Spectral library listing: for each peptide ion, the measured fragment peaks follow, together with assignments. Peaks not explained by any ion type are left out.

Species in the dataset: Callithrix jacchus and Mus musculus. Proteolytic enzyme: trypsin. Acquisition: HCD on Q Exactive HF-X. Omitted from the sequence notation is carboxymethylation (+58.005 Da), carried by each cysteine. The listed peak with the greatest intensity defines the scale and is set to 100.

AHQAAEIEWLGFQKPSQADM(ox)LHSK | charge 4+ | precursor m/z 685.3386
205.097	15	internal GF
209.103	24	b2+
225.098	7	internal HS
234.144	9	y2+
251.150	6	internal LH
257.160	8	internal QK
276.135	13	internal FQ
333.154	20	internal GFQ
337.160	18	b3+
371.202	12	y3+
408.198	14	b4+
479.234	17	b5+
565.263	6	y10++
608.276	67	b6+
631.326	12	y5+
704.332	7	b7-NH3+
721.362	44	b7+
746.345	7	y6+
763.387	16	y14-CH4SO++
795.389	35	y14++
795.890	39	y14++ M+1
817.391	12	y7+
832.389	7	b8-H2O+
833.380	7	b8-NH3+
850.403	100	b8+
851.928	10	y15++
1036.482	29	b9+
1065.530	41	y10-CH4SO+
1111.513	9	y10-H2O+
1129.527	73	y10+
ID confidence: 0.99

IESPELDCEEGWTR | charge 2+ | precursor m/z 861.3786
159.092	18	immonium W
175.119	100	y1+
215.139	61	a2+
243.132	77	b2+
330.166	18	b3+
519.258	18	y4+
696.791	37	y11++
938.364	48	y7+
1053.385	59	y8+
1166.474	53	y9+
1295.534	18	y10+
1392.568	34	y11+
1479.596	30	y12+
ID confidence: 0.90